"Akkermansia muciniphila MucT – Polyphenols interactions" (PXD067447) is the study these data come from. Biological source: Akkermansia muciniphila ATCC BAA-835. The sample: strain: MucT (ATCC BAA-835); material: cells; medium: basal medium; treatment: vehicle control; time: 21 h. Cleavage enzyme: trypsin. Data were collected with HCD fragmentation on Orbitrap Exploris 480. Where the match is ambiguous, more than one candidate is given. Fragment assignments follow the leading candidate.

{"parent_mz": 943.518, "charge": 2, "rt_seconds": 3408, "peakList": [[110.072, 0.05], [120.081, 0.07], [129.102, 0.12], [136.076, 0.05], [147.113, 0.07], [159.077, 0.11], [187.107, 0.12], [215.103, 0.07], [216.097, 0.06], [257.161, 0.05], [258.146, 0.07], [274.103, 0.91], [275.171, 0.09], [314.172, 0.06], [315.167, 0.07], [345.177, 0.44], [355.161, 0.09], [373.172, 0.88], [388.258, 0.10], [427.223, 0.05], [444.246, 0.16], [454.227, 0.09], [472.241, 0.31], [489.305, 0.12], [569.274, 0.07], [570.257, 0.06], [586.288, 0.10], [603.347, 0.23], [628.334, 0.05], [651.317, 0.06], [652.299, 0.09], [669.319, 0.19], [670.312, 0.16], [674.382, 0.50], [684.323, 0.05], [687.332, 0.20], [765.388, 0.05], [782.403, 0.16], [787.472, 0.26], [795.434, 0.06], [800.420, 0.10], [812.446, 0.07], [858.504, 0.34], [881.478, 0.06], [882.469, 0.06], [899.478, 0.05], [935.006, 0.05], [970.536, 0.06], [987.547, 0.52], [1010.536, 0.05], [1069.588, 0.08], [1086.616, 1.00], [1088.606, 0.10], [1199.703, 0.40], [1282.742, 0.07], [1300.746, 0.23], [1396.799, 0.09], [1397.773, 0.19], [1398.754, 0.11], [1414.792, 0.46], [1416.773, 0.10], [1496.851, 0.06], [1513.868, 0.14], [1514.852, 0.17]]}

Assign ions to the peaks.
147.113 (y1 +K) | 275.171 (y2 +Q) | 388.258 (y3 +L) | 489.305 (y4 +T) | 603.347 (y5 +N) | 674.382 (y6 +A) | 787.472 (y7 +I) | 858.504 (y8 +A) | 987.547 (y9 +E) | 1086.616 (y10 +V) | 1199.703 (y11 +I) | 1300.746 (y12 +T) | 1414.792 (y13 +N) | 1513.868 (y14 +V) | 159.077 (b2 +SA) | 274.103 (b3 +D) | 373.172 (b4 +V) | 472.241 (b5 +V) | 586.288 (b6 +N) | 687.332 (b7 +T) | 800.420 (b8 +I) | 899.478 (b9 +V) | 129.102 (y1-H2O) | 257.161 (y2-H2O) | 258.146 (y2-NH3) | 1069.588 (y10-NH3) | 1282.742 (y12-H2O) | 1397.773 (y13-NH3) | 1496.851 (y14-NH3) | 355.161 (b4-H2O) | 454.227 (b5-H2O) | 669.319 (b7-H2O) | 670.312 (b7-NH3) | 782.403 (b8-H2O) | 881.478 (b9-H2O) | 882.469 (b9-NH3) | 345.177 (a4) | 444.246 (a5) | 935.006 (prec-NH3 2+) | 187.107 (DV-CO internal) | 215.103 (DV internal) | 216.097 (NT internal) | 314.172 (DVV internal) | 315.167 (VNT internal)

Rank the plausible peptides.
SADVVNTIVEAIANTLQK
Reliability: 99%

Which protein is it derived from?
DNA mismatch repair protein MutL (mutL, B2ULE2), residues 311 to 328.

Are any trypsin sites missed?
No site was missed.

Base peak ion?
Ion y10 is the peak at m/z 1086.616: the last 10 residues (VEAIANTLQK), charge 1+.

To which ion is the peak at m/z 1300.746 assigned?
m/z 1300.746 is y12: the last 12 residues (TIVEAIANTLQK), charge 1+.